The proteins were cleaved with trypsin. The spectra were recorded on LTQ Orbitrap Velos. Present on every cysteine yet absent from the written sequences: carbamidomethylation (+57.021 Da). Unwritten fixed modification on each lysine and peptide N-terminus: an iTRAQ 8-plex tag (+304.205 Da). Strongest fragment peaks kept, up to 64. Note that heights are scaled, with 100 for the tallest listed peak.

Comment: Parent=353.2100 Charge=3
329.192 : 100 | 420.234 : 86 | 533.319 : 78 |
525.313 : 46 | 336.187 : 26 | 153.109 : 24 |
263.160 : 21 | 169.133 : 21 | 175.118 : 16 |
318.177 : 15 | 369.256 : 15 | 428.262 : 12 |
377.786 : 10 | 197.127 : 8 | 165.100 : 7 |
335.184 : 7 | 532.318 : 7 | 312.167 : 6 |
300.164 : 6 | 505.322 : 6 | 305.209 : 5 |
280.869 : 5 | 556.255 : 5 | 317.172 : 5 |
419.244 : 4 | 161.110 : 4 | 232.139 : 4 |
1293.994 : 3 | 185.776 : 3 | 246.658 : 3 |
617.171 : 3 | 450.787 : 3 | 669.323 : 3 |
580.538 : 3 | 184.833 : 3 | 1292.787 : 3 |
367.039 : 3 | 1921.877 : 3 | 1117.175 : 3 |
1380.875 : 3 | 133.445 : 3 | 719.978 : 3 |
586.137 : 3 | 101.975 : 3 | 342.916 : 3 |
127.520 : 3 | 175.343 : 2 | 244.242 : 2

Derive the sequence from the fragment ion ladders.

The neutral mass is 1056.608 Da for the 3+ precursor at m/z 353.2100.

Here is the y series, read from the C-terminus and starting from water plus a proton (19.018):
y1 175.118: +156.100 = R
y2 232.139: +57.021 = G
y3 329.192: +97.053 = P
y4 428.262: +99.070 = V
y5 525.313: +97.051 = P
From the end of the y ladder to the whole peptide (MH+): 532.30 = perhaps D + L/I, or E + V, or M + P, or N + N, after taking off the terminal +304.21 (order unknown)

In the b series, reading runs from the N-terminus and begins at a proton (1.007):
b1 420.234: +419.227 = D with the terminal +304.21
b2 533.319: +113.085 = L/I

The peptide matched here is DLPVPGR; its mass is calculated as 1056.623 Da. Telling L from I takes more than these masses.

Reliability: 90%
Labelled peaks: 165.100 -> y3++, 169.133 -> internal PV-CO, 175.118 -> y1, 197.127 -> internal PV, 232.139 -> y2, 263.160 -> y5++, 305.209 -> intact tag, 312.167 -> y3-NH3, 329.192 -> y3, 420.234 -> b1, 428.262 -> y4, 505.322 -> a2, 525.313 -> y5, 533.319 -> b2